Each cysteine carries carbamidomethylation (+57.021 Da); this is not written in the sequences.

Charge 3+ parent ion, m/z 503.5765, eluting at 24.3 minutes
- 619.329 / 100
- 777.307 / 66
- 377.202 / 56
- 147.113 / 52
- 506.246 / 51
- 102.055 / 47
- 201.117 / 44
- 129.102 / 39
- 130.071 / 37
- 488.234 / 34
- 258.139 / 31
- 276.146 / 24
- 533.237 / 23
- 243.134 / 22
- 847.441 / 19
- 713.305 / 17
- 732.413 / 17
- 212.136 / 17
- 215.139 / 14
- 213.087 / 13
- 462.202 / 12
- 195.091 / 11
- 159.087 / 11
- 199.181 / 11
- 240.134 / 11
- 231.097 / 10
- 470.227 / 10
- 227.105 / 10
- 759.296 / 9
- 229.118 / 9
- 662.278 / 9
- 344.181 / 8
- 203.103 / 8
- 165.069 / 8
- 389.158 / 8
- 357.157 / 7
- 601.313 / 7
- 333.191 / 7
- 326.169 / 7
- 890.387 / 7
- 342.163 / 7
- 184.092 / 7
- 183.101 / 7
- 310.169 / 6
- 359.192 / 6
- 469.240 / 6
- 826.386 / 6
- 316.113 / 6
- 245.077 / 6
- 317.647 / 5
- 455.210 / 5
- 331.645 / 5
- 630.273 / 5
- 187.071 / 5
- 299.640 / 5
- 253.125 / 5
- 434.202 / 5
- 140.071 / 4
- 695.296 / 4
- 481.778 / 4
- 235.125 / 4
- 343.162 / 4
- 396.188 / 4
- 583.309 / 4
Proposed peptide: M(+15.99)KGEAEDILETEK
Confidence in the match: 99%
Modifications: oxidation on M1
Calculated monoisotopic mass: 1507.7076 Da
Explained intensity: 69%
Cleavages seen: 8 of 12
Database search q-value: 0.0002
Protein: Plasminogen receptor (KT) (PLGRKT, Q9HBL7)
Organism: Homo sapiens
Marked peaks: y1 (147.11); y3 (377.20); y4 (506.25); y5 (619.33); y5++ (310.17); y6 (732.41); y7 (847.44); b4 (462.20); b5 (533.24); b6 (662.28); b6++ (331.65); b7 (777.31); b7++ (389.16); b8 (890.39); y1-H2O (129.10); y3-H2O (359.19); y4-H2O (488.23); y5-H2O (601.31); b5-CH4SO (469.24); b7-CH4SO (713.31); b7-H2O (759.30); internal GE (187.07); internal ET-CO (203.10); internal ET-H2O (213.09); internal LE-CO (215.14); internal DI (229.12); internal ET (231.10); internal LE (243.13); internal ED (245.08); internal AED (316.11); internal LET-H2O (326.17); internal LET (344.18); imm(E) (102.06)

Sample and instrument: Derived from Homo sapiens. Sample conditions: strain: U2OS; material: cells; genotype: stable expression of 3xFlag-tagged C3orf33; treatment: anti-Flag affinity purification; medium: DMEM high glucose with 10% FBS; extract: anti-Flag bead eluate (3xFlag peptide competition). The peptides result from digestion with trypsin. Instrument = Q Exactive.